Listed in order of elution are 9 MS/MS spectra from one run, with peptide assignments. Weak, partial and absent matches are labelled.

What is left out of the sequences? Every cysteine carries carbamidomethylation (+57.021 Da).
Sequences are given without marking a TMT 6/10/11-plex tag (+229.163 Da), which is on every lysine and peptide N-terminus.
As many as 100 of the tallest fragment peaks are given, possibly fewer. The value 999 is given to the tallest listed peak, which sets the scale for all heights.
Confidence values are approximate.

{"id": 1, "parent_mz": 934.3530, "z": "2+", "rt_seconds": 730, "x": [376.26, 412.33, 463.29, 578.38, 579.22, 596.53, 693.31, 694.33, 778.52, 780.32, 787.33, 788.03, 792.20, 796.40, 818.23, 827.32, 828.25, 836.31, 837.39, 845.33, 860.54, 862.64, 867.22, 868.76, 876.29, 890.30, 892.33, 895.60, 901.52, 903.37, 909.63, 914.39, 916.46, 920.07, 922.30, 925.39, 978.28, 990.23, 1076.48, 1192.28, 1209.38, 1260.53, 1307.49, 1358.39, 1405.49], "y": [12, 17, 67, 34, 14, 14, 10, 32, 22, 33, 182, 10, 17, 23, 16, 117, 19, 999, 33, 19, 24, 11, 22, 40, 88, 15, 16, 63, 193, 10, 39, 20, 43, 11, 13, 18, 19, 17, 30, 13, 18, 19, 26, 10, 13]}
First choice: S[Phospho]LS[Phospho]DS[Phospho]ESDDSK (prob. 0.85)
Residues the ladder does not order: S1-D4, S7-D8, S10-K11
Ions assigned: 412.33 -> b_2-H3PO4+; 463.29 -> y_2+; 578.38 -> y_3+; 579.22 -> b_3-H3PO4+; 694.33 -> b_4-H3PO4+; 780.32 -> y_5+; 909.63 -> y_6+; 1076.48 -> y_7+; 1260.53 -> y_9-H3PO4+; 1307.49 -> b_9-H3PO4+

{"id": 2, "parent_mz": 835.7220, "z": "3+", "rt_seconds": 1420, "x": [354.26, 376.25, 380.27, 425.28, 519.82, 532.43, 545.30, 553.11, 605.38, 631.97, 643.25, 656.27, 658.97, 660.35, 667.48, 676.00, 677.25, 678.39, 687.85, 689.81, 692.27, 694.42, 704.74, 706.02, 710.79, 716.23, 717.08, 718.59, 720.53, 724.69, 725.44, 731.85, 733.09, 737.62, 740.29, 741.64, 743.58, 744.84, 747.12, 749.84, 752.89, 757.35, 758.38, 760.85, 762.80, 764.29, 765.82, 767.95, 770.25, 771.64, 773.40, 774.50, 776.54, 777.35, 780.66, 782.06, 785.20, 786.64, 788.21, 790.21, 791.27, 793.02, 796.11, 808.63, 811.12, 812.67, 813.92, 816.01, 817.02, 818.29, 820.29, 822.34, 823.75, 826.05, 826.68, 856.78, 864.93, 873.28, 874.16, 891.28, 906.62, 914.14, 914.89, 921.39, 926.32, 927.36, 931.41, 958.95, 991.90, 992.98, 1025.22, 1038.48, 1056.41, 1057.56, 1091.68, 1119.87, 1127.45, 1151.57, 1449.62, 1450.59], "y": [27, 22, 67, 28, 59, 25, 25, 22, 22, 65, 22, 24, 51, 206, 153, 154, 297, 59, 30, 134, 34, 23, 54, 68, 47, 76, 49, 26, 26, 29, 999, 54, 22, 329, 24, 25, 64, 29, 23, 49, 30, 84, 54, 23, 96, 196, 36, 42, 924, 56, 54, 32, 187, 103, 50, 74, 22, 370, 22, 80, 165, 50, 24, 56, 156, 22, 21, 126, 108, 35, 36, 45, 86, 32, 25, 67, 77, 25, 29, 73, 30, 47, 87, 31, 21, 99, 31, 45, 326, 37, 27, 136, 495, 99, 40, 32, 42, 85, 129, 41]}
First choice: SSQQPST[Phospho]PQQAPPGQPQQGTF (prob. 0.55) or SSQQPS[Phospho]TPQQAPPGQPQQGTF (prob. 0.35)
Ions assigned (first sequence): 376.25 -> a_2+; 660.35 -> b_4+; 677.25 -> y_6+; 678.39 -> y_6+ 13C; 689.81 -> b_10++; 725.44 -> b_11++; 757.35 -> b_5+; 914.89 -> b_15++ or b_16-H3PO4++; 927.36 -> b_7-H3PO4+; 1038.48 -> y_10-H2O+; 1056.41 -> y_10+; 1057.56 -> y_10+ 13C; 1127.45 -> y_11+; 1449.62 -> b_11+; 1450.59 -> b_11+ 13C

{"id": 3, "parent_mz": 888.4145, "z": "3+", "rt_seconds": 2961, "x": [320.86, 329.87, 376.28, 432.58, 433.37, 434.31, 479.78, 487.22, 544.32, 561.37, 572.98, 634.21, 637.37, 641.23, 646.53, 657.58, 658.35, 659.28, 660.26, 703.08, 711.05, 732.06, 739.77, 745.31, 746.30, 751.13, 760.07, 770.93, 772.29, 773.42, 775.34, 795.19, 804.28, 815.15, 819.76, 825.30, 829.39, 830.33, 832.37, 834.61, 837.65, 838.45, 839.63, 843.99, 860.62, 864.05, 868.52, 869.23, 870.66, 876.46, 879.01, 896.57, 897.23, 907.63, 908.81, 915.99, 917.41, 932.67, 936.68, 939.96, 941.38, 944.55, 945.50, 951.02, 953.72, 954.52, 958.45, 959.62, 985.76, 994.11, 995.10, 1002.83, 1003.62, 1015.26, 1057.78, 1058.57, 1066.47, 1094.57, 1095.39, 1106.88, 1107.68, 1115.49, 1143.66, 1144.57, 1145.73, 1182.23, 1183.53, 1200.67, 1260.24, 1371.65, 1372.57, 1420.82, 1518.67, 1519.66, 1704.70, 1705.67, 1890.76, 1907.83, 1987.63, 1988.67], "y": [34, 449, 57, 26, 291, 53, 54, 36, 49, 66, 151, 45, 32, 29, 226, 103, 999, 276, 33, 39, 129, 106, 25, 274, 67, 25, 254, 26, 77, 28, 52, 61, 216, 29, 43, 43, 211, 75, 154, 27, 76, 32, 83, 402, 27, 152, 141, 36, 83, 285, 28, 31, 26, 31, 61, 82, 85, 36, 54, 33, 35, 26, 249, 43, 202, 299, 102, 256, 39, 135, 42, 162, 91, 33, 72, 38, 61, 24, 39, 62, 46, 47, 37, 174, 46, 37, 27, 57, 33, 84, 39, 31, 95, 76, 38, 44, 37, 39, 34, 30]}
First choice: LSSEVSGS[Phospho]GSGNFGEEGNPQGK via the M+1 peak (prob. 0.75) or LSSEVSGSGS[Phospho]GNFGEEGNPQGK via the M+1 peak (prob. 0.20)
Ions assigned (first sequence): 329.87 -> y_4++; 376.28 -> y_1+; 433.37 -> y_2+; 434.31 -> y_2+ 13C; 561.37 -> y_3+; 572.98 -> y_9++; 646.53 -> y_10++; 658.35 -> y_4+; 659.28 -> y_4+ 13C; 711.05 -> b_13-H3PO4++; 732.06 -> y_12++; 745.31 -> b_5+; 746.30 -> b_5+ 13C; 760.07 -> b_13++; 775.34 -> y_13++; 804.28 -> y_14++ or b_15-H3PO4++; 829.39 -> y_6+; 830.33 -> y_6+ 13C; 832.37 -> b_6+; 843.99 -> b_15-H2O++; 868.52 -> b_16-H3PO4++; 915.99 -> y_16++; 917.41 -> b_16++; 953.72 -> b_18-H3PO4++; 958.45 -> y_7+; 959.62 -> y_17++; 994.11 -> b_18-H2O++; 1002.83 -> b_18++; 1066.47 -> b_20-H3PO4++; 1115.49 -> b_20++; 1144.57 -> y_9+; 1145.73 -> y_9+ 13C; 1371.65 -> b_12+; 1372.57 -> b_12+ 13C; 1518.67 -> b_13+; 1519.66 -> b_13+ 13C; 1704.70 -> b_15+; 1705.67 -> b_15+ 13C; 1890.76 -> b_17+

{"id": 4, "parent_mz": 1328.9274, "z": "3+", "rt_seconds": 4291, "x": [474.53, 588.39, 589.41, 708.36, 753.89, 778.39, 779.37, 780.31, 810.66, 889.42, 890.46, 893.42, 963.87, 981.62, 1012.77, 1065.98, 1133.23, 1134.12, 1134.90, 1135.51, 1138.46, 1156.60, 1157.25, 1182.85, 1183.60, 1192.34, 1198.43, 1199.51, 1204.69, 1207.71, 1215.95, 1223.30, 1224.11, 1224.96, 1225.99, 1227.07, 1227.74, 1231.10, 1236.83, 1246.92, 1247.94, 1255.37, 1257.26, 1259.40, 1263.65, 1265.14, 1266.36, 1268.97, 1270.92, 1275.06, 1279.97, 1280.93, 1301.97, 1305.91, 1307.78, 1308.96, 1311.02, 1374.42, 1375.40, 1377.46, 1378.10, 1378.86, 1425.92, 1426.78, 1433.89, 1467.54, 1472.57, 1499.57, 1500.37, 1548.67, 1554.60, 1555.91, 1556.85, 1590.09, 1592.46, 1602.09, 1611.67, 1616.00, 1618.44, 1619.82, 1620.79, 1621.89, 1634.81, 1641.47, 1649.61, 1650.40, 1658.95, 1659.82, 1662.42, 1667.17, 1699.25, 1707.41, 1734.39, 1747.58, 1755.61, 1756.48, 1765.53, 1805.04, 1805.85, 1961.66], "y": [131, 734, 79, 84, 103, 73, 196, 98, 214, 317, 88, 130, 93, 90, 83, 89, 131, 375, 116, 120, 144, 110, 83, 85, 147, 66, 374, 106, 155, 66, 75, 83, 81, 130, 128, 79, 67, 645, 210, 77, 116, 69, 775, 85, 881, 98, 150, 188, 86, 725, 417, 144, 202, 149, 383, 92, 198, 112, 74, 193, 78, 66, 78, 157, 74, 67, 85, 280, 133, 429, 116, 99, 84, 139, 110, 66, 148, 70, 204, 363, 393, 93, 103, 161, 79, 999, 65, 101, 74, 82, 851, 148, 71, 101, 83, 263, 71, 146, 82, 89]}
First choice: MLPHAPGVQM[Oxidation]Q[Deamidated]AIPEDAVHEDS[Phospho]GDEDGEDPDK (prob. 0.55) or MLPHAPGVQ[Deamidated]M[Oxidation]QAIPEDAVHEDS[Phospho]GDEDGEDPDK (prob. 0.30)
Ions assigned (first sequence): 588.39 -> y_3+; 589.41 -> y_3+ 13C; 708.36 -> b_4+; 779.37 -> b_5+; 780.31 -> b_5+ 13C; 889.42 -> y_6+; 890.46 -> y_6+ 13C; 981.62 -> b_16++; 1134.12 -> y_19-H3PO4++ or y_18++; 1135.51 -> b_19++; 1182.85 -> y_19++; 1257.26 -> b_21++; 1275.06 -> y_21++; 1307.78 -> b_10+; 1308.96 -> b_10+ 13C; 1374.42 -> y_11-H3PO4+; 1375.40 -> y_11-H3PO4+ 13C; 1378.10 -> b_24-H3PO4++; 1426.78 -> b_24++; 1472.57 -> y_11+; 1499.57 -> b_26-H3PO4++; 1548.67 -> b_26++; 1620.79 -> b_13+; 1621.89 -> b_13+ 13C; 1650.40 -> b_29-H3PO4++; 1658.95 -> y_29-H3PO4++; 1699.25 -> b_29++; 1707.41 -> y_30-H3PO4++ or y_29++; 1755.61 -> y_14-H3PO4+; 1756.48 -> y_30++ or b_31-H3PO4++

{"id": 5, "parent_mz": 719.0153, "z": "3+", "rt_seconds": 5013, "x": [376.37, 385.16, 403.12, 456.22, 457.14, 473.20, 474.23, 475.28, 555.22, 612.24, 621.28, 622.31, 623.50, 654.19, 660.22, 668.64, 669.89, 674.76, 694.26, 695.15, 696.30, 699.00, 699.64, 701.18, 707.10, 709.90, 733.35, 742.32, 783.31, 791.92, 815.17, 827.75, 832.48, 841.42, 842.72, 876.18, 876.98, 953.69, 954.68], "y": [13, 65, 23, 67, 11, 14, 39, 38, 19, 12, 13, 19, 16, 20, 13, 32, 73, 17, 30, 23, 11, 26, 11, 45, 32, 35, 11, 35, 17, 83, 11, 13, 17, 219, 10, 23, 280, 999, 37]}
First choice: LAS[Phospho]PSGSTSSGLEVVAPEGT (prob. 0.30) or LASPSGS[Phospho]TSSGLEVVAPEGT (prob. 0.10) or LASPSGSTS[Phospho]SGLEVVAPEGT (prob. 0.05) or LASPSGSTSS[Phospho]GLEVVAPEGT (prob. 0.05)
Ions assigned (first sequence): 385.16 -> y_4-H2O+; 403.12 -> y_4+; 456.22 -> y_5-H2O+; 457.14 -> y_5-H2O+ 13C; 474.23 -> y_5+; 742.32 -> b_13++; 791.92 -> b_14++; 841.42 -> b_15++

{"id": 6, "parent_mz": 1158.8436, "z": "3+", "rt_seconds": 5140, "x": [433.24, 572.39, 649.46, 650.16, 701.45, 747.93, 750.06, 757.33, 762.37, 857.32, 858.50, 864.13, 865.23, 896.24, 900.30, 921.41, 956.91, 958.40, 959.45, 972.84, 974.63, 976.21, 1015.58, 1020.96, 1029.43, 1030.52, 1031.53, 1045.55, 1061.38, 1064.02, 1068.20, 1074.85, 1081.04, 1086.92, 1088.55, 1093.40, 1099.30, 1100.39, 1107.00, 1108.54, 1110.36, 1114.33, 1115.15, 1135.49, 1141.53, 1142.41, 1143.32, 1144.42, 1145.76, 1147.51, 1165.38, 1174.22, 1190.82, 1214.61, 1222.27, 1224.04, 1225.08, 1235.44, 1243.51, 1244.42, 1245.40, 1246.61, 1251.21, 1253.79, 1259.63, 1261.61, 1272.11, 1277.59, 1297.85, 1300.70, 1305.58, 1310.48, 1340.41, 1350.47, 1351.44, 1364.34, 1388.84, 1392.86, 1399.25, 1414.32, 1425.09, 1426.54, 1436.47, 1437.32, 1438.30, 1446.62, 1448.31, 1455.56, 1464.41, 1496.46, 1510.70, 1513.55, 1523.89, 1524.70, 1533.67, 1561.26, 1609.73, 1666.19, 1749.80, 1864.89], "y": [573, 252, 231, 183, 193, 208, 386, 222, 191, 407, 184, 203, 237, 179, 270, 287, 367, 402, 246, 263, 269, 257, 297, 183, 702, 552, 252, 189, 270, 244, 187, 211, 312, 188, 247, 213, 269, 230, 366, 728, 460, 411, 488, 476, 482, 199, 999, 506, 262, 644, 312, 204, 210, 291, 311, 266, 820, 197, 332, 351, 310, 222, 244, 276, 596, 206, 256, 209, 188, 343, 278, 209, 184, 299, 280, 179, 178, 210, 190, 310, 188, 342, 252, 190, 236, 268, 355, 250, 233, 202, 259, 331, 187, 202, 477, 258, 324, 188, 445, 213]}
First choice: EALSNLTALTSDSDTDSSSDSDS[Phospho]DTSEGK via the M+1 peak (prob. 0.25) or EALSNLTALTSDSDTDSSSDS[Phospho]DSDTSEGK via the M+1 peak (prob. 0.15) or EALSNLTALTSDSDTDSSS[Phospho]DSDSDTSEGK via the M+1 peak (prob. 0.10) or EALSN[Deamidated]LTALTSDSDTDSSSDSDS[Phospho]DTSEGK (prob. 0.10)
Ions assigned (first sequence): 433.24 -> y_2+; 649.46 -> y_4+; 750.06 -> y_5+; 762.37 -> y_12++; 857.32 -> b_6+; 858.50 -> b_6+ 13C; 865.23 -> y_6+; 958.40 -> b_7+; 959.45 -> b_7+ 13C; 976.21 -> b_17++; 1029.43 -> b_8+; 1030.52 -> b_8+ 13C; 1147.51 -> y_8+; 1243.51 -> b_10+; 1436.47 -> y_11+; 1437.32 -> y_11+ 13C

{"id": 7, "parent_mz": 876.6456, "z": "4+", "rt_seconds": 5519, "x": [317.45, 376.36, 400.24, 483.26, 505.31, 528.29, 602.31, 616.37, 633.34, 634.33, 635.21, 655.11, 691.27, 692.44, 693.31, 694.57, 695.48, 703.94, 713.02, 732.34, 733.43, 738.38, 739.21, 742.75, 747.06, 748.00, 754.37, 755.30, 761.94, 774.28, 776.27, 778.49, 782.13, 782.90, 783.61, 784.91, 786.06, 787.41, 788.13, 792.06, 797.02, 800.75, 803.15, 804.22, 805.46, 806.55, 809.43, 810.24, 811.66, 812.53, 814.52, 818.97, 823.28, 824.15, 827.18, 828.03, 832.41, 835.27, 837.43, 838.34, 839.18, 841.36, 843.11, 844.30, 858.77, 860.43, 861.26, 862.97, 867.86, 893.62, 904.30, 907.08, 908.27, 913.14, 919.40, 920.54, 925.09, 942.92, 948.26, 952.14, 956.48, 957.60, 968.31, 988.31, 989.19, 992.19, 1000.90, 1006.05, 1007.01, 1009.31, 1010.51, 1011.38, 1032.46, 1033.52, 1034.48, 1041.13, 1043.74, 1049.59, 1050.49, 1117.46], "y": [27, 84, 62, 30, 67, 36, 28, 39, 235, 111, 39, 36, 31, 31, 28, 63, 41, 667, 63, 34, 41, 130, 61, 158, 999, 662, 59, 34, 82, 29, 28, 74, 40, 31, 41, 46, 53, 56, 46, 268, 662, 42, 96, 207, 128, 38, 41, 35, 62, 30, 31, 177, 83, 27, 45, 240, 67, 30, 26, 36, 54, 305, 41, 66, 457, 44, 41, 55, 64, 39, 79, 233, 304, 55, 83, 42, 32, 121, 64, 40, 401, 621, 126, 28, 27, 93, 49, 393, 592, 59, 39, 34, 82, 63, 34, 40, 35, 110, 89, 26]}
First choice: GIQYIDLS[Phospho]S[Phospho]DSEDVVSPNCSNTVQEK via the M+1 peak (prob. 0.50) or GIQYIDLS[Phospho]SDS[Phospho]EDVVSPNCSNTVQEK via the M+1 peak (prob. 0.15) or GIQYIDLSS[Phospho]DS[Phospho]EDVVSPNCSNTVQEK via the M+1 peak (prob. 0.10) or GIQYIDLSS[Phospho]DS[Phospho]EDVVSPN[Deamidated]CSNTVQEK (prob. 0.05)
Ions assigned (first sequence): 376.36 -> y_1+; 400.24 -> b_2+; 505.31 -> y_2+; 528.29 -> b_3+; 633.34 -> y_3+; 634.33 -> y_3+ 13C; 747.06 -> y_11++; 907.08 -> b_13++; 919.40 -> b_6+; 920.54 -> b_6+ 13C; 956.48 -> b_14++; 968.31 -> y_15++; 1006.05 -> b_15++; 1032.46 -> b_7+; 1033.52 -> b_7+ 13C; 1049.59 -> b_16++

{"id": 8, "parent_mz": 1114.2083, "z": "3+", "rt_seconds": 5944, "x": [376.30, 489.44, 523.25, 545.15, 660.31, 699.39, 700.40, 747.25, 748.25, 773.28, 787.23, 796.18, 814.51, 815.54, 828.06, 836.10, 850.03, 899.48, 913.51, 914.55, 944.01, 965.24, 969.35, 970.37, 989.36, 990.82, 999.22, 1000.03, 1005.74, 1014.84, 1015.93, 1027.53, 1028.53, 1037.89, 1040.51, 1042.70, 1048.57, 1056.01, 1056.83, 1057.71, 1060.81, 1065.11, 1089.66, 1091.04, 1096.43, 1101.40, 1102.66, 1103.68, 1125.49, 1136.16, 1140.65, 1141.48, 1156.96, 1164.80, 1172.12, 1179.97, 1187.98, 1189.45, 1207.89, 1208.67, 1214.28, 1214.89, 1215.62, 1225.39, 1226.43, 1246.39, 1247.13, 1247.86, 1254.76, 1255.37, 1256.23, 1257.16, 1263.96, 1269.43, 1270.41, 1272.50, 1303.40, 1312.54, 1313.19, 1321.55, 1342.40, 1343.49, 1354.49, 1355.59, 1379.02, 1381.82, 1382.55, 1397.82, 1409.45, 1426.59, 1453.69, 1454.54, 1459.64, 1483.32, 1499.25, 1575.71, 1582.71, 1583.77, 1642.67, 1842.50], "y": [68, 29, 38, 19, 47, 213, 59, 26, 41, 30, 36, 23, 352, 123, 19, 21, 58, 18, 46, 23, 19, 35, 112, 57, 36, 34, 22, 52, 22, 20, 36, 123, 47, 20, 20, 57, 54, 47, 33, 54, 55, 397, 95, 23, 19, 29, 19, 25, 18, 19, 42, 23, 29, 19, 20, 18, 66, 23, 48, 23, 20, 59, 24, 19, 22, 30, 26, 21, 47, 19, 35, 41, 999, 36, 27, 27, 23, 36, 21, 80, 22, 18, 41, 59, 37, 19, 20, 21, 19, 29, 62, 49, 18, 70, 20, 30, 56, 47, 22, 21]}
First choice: AEDN[Deamidated]QS[Phospho]ISAEVESGDTQELNVDPLLK (prob. 0.70) or AEDNQS[Phospho]ISAEVESGDTQELNVDPLLK via the M+1 peak (prob. 0.10)
Ions assigned (first sequence): 376.30 -> y_1+; 489.44 -> y_2+; 660.31 -> b_4+; 699.39 -> y_4+; 700.40 -> y_4+ 13C; 814.51 -> y_5+; 913.51 -> y_6+; 914.55 -> y_6+ 13C; 1027.53 -> y_7+; 1028.53 -> y_7+ 13C; 1140.65 -> y_8+; 1141.48 -> y_8+ 13C; 1226.43 -> b_9+; 1263.96 -> b_21++; 1272.50 -> b_22-H3PO4++; 1321.55 -> b_22++ or b_23-H3PO4++; 1355.59 -> b_10+; 1397.82 -> y_10+; 1483.32 -> b_25++

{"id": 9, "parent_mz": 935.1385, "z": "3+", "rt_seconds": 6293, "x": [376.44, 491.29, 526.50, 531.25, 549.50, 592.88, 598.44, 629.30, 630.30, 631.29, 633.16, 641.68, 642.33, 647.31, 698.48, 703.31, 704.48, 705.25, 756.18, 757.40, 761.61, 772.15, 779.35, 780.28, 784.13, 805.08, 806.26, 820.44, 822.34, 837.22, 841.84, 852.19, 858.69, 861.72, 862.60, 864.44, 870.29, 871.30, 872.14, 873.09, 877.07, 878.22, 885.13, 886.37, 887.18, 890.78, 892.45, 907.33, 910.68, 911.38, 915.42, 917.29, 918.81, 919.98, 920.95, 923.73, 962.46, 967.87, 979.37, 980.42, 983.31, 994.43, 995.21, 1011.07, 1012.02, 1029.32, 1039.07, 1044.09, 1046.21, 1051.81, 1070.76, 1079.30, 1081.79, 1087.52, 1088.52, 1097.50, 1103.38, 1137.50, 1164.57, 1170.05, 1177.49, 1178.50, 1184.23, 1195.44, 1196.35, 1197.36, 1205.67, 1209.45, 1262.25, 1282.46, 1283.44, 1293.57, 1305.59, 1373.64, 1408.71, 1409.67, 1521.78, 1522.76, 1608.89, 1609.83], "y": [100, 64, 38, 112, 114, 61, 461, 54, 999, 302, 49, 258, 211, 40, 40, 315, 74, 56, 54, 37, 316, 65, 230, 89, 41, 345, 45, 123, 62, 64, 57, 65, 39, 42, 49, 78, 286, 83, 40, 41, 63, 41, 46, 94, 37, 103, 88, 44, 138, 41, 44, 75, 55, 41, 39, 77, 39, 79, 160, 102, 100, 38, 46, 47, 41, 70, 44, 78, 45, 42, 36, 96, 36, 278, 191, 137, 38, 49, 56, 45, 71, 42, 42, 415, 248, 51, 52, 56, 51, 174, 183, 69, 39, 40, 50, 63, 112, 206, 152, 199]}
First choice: ETAVPGPLGIEDISPN[Deamidated]LS[Phospho]PDDK (prob. 0.90)
Residues the ladder does not order: E1-A3, P5-L8, P15-N16, P19-D20, D21-K22
Ions assigned: 491.29 -> y_2+; 531.25 -> b_3+; 549.50 -> y_8-H3PO4++ or y_7++; 592.88 -> y_9-H3PO4++; 598.44 -> y_8++; 630.30 -> b_4+; 631.29 -> b_4+ 13C; 641.68 -> y_9++; 647.31 -> b_11++; 703.31 -> y_4+; 704.48 -> y_4+ 13C; 761.61 -> b_13++; 805.08 -> b_14++; 820.44 -> y_12++; 870.29 -> y_5+; 871.30 -> y_5+ 13C; 877.07 -> y_13++; 983.31 -> y_6+; 994.43 -> b_8+; 1087.52 -> y_18++; 1097.50 -> y_8-H3PO4+; 1164.57 -> b_10+; 1177.49 -> y_8-H2O+; 1195.44 -> y_8+; 1196.35 -> y_8+ 13C; 1282.46 -> y_9+; 1293.57 -> b_11+; 1408.71 -> b_12+; 1521.78 -> b_13+; 1608.89 -> b_14+

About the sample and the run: The sample was sourced from Homo sapiens. Nuclear/cytosolic fractionation; LysC/trypsin digestion, TMT labelling and pooling, Fe-NTA phosphopeptide enrichment, high-pH reversed-phase fractionation (6 fractions); nanoLC on Accucore150 C18, Orbitrap Fusion Lumos, SPS-MS3 TMT. Conditions of this sample: strain: HEK293T; material: cells; extract: phosphopeptide enrichment (Fe-NTA); fraction: 4. Digestion was done with trypsin. Data were collected with CID fragmentation on Orbitrap Fusion Lumos. The fragment scans are low resolution (about ±0.5 m/z).